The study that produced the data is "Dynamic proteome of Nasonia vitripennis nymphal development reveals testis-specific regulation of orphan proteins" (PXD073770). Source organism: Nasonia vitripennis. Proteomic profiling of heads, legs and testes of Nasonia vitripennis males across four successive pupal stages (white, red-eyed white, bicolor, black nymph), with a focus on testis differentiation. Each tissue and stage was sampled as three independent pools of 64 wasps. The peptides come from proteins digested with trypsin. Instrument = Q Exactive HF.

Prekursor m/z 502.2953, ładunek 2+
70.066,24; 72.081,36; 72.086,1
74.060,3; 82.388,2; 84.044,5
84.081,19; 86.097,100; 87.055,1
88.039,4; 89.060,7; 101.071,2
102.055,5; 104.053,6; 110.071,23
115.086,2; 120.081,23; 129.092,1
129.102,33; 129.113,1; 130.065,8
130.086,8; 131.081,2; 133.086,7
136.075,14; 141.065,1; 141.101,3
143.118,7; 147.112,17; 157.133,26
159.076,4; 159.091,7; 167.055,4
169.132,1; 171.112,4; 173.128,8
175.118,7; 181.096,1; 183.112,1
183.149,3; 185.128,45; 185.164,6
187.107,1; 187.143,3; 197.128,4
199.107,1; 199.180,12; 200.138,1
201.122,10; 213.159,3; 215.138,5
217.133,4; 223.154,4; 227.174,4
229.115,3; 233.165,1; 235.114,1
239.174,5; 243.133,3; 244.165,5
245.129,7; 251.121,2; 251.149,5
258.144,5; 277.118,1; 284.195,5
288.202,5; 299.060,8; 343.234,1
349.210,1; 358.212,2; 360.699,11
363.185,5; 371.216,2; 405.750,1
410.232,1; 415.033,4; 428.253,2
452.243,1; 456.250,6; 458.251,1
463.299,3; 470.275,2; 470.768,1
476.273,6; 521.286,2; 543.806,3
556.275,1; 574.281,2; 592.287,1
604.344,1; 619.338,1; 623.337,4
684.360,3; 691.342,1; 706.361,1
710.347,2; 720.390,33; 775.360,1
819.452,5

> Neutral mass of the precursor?
Take the m/z, subtract 1.00728, multiply what remains by 2, and you get 1002.576 Da.

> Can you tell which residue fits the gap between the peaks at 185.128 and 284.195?
gap=99.067; residue=valine (V); residue mass=99.068

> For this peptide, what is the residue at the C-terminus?
Lysine (K)

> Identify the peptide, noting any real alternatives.
ALVPFLSEK
P(correct): 0.99

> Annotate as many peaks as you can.
86.097 immonium L/I
185.128 b2
72.081 immonium V
720.390 y6
129.102 y1-18
157.133 a2
70.066 immonium P
120.081 immonium F
84.081 immonium K-17
147.112 y1
360.699 y6^2
201.122 int LS
173.128 int LS-28
130.086 y1-17
245.129 int PF
476.273 y4
185.164 int LV-28
819.452 y7
363.185 y3
102.055 immonium E
84.044 immonium E-18
284.195 b3
258.144 y2-18
217.133 int PF-28
623.337 y5
197.128 int VP
213.159 int LV
574.281 int PFLSE
358.212 int PFL
183.112 int LS-18
410.232 y7^2
169.132 int VP-28

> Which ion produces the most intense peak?
m/z 86.097, ion immonium L/I, the immonium ion of leucine or isoleucine.